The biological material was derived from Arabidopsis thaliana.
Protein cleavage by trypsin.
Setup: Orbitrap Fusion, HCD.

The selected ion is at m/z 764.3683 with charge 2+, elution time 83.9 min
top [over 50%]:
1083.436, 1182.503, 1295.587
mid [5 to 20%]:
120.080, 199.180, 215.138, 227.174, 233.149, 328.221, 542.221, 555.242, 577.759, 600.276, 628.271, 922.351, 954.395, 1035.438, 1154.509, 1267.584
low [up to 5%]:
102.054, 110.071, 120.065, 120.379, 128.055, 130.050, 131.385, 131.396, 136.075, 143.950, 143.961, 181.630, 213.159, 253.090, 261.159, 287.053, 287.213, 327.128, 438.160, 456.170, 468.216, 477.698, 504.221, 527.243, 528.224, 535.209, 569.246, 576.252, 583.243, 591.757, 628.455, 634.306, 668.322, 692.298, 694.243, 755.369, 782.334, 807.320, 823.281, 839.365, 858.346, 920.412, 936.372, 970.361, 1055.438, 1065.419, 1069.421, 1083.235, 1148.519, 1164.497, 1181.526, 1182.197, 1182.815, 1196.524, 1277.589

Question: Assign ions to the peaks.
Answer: 120.07: y1 +T, 233.15: y2 +L, 1267.58: y12, 261.16: b2 +FL, 628.27: b5 +DDH, 839.37: b8 +PGG, 954.40: b9 +D, 477.70: b9^2+, 1083.44: b10 +E, 542.22: b10^2+, 1182.50: b11 +V, 591.76: b11^2+, 1295.59: b12 +I, 102.05: y1-18, 215.14: y2-18, 328.22: y3-18, 936.37: b9-18, 1065.42: b10-18, 1164.50: b11-18, 1277.59: b12-18, 600.28: a5, 1055.44: a10, 1154.51: a11, 755.37: prec-18^2+, 199.18: int. IL-28, 213.16: int. VI, 227.17: int. IL, 253.09: int. DH, 327.13: int. PGGD, 456.17: int. PGGDE, 555.24: int. PGGDEV, 110.07: imm(H), 120.08: imm(F)

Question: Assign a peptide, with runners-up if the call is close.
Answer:
- FLDDHPGGDEVILT [99%]